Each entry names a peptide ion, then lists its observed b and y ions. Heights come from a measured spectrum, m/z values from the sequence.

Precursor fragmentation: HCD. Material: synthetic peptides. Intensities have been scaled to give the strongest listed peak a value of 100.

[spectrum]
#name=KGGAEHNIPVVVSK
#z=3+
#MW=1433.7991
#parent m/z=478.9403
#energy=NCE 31
147.113/23 "y1",
186.124/3 "b2",
234.145/18 "y2",
290.646/18 "b6^2",
314.705/16 "y6^2",
333.213/10 "y3",
347.667/100 "b7^2",
404.209/21 "b8^2",
432.282/13 "y4",
443.225/7 "b5",
452.735/8 "b9^2",
496.798/6 "y9^2",
502.270/11 "b10^2",
531.350/4 "y5",
551.804/7 "b11^2",
580.284/20 "b6",
628.403/74 "y6",
653.859/18 "y13^2",
694.327/17 "b7",
741.487/5 "y7",
807.411/10 "b8"

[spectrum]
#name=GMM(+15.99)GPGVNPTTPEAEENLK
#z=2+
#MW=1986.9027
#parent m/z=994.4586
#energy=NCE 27
147.113/2 "y1",
189.069/1 "b2",
260.197/2 "y2",
336.105/5 "b3",
374.240/5 "y3",
393.126/5 "b4",
490.179/1 "b5",
503.282/6 "y4",
547.200/6 "b6",
614.806/1 "y11^2",
632.325/5 "y5",
646.269/29 "b7",
671.828/2 "y12^2",
703.362/7 "y6",
760.312/24 "b8",
798.399/36 "y15^2",
826.910/25 "y16^2",
832.405/1 "y7",
857.364/1 "b9",
900.428/11 "y17^2",
929.457/70 "y8",
958.412/3 "b10",
965.948/1 "y18^2",
1030.505/15 "y9",
1059.460/12 "b11",
1131.553/6 "y10",
1228.606/100 "y11",
1285.555/1 "b13",
1342.649/65 "y12",
1356.592/1 "b14",
1441.717/5 "y13",
1485.635/1 "b15",
1498.738/3 "y14",
1595.791/7 "y15",
1652.813/7 "y16",
1728.720/1 "b17"

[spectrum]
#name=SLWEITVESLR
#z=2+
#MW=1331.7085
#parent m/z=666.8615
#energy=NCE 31
175.119/6 "y1",
201.123/13 "b2",
288.203/3 "y2",
375.235/13 "y3",
387.203/15 "b3",
504.278/21 "y4",
516.245/21 "b4",
566.803/2 "y9^2",
603.346/27 "y5",
629.329/3 "b5",
704.394/100 "y6",
730.377/1 "b6",
817.478/88 "y7",
946.520/70 "y8",
1132.600/37 "y9"